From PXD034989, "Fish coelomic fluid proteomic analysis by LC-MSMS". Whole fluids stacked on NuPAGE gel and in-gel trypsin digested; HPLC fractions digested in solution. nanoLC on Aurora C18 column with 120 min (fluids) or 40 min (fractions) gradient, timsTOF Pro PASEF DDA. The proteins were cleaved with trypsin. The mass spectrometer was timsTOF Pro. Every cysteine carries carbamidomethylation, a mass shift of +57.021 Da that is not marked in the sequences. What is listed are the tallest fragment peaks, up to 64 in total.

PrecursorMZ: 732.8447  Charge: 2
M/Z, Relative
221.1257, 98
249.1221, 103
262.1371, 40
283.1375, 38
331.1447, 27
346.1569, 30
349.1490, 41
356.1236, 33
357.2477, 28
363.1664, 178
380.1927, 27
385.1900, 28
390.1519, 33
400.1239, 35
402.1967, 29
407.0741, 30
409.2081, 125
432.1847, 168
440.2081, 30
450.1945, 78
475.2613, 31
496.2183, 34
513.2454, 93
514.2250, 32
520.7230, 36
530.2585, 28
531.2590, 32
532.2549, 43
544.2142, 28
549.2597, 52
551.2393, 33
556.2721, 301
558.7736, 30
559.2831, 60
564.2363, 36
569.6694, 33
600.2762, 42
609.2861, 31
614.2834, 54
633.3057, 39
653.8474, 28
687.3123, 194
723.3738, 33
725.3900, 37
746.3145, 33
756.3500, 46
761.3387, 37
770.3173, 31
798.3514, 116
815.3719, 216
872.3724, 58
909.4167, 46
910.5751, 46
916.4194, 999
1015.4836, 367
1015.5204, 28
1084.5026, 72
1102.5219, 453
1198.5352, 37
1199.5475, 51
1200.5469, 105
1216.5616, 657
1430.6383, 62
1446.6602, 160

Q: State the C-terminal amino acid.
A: K, that is, lysine.

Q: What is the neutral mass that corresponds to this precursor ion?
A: With 1.00728 as the proton mass, (m/z − 1.00728) × 2 = 1463.675 Da.

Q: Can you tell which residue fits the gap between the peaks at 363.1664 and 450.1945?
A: The distance between the peaks is 87.0281, which fits the residue mass of serine (S), 87.0320.

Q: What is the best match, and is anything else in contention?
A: {"TFNSVTQMFFDK": "near certain"}

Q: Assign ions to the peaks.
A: 221.13 (a2); 249.12 (b2); 262.14 (y2); 349.15 (FNS internal); 363.17 (b3); 402.20 (NSVT internal); 409.21 (y3); 432.18 (b4-H2O); 450.19 (b4); 531.26 (b5-H2O); 549.26 (b5); 556.27 (y4); 600.28 (y10-NH3^2+); 687.31 (y5); 761.34 (b7-NH3); 798.35 (y6-NH3); 815.37 (y6); 909.42 (b8); 916.42 (y7); 1015.48 (y8); 1084.50 (y9-H2O); 1102.52 (y9); 1198.54 (y10-H2O); 1199.55 (y10-NH3); 1216.56 (y10)

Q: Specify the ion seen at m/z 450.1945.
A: m/z 450.1945 = b4; the first 4 residues (TFNS), charge 1+.